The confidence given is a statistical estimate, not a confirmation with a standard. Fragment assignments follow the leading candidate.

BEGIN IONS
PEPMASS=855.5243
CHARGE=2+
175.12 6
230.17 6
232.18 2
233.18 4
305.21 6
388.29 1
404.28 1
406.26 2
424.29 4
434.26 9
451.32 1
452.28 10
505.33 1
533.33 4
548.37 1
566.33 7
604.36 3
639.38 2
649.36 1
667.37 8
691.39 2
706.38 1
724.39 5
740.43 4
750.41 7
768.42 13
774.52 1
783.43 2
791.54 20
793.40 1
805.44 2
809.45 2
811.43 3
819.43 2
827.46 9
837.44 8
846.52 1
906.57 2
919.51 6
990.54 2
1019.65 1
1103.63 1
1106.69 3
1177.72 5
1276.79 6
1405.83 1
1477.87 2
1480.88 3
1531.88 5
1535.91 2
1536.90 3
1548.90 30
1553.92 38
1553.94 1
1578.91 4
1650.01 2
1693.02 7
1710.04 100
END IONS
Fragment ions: 175.12 (y1), 791.54 (y4), 906.57 (y5), 1019.65 (y6), 1106.69 (y7), 1177.72 (y8), 1276.79 (y9), 434.26 (b1), 533.33 (b2), 604.36 (b3), 691.39 (b4), 919.51 (b6), 990.54 (b7), 1103.63 (b8), 774.52 (y4-NH3), 406.26 (a1), 505.33 (a2), 846.52 (p-H2O^2+), 1710.04 (p), 305.21 (cleaved tag)
Match: (tmtpro)-EVASIDAIK(tmtpro)R (confident)
PTMs: a TMTpro tag on the N-terminus and a TMTpro tag on K9
Error: +0.5 ppm
Bonds covered: 9 of 9
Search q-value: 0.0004
Source protein: Plectin isoform X1 (LOC103048428, A0A9F3QTW4)
Protein positions: 3019-3028

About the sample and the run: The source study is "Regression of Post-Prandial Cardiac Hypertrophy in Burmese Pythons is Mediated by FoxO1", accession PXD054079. In terms of species, the sample is from Python bivittatus. Protein cleavage by trypsin. Recorded on Q Exactive HF-X. Fragment m/z values are singly charged equivalents where a charge could be assigned, and as recorded otherwise.